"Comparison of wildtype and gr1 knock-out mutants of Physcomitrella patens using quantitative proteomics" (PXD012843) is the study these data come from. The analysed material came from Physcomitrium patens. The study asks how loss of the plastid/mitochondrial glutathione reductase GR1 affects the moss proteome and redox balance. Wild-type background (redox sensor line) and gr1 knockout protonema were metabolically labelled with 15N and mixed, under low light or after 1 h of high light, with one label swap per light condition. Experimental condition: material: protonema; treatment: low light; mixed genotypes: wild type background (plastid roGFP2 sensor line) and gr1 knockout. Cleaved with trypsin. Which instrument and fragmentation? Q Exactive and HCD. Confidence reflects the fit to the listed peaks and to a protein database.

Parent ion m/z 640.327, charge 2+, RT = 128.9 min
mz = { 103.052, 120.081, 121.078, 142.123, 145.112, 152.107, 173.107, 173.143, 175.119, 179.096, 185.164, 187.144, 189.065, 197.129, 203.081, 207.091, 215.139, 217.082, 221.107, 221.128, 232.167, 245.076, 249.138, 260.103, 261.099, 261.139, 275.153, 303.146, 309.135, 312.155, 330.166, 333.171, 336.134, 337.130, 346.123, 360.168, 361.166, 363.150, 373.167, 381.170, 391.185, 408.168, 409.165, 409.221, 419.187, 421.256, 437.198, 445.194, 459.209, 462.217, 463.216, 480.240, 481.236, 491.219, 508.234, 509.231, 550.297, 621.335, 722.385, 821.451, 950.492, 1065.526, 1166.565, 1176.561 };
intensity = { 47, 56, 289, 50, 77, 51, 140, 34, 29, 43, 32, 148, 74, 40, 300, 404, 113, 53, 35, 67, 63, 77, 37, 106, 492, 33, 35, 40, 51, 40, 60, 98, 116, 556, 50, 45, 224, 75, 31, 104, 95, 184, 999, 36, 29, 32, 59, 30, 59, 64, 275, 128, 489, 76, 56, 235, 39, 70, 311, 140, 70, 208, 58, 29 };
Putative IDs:
* LTDEVTAEVFR, secure, 99%
Mods: none
Monoisotopic mass: 1278.6456 Da
Explained intensity: 18%
Bonds covered: 9 of 10
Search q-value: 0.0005
Neutral mass: 1278.639 Da
Matched peaks:
* 120.081 = F immonium
* 175.119 = y1
* 187.144 = a2
* 197.129 = b2-18
* 215.139 = b2
* 312.155 = b3-18
* 330.166 = b3
* 421.256 = y3
* 459.209 = b4
* 550.297 = y4
* 621.335 = y5
* 722.385 = y6
* 821.451 = y7
* 950.492 = y8
* 1065.526 = y9
* 1166.565 = y10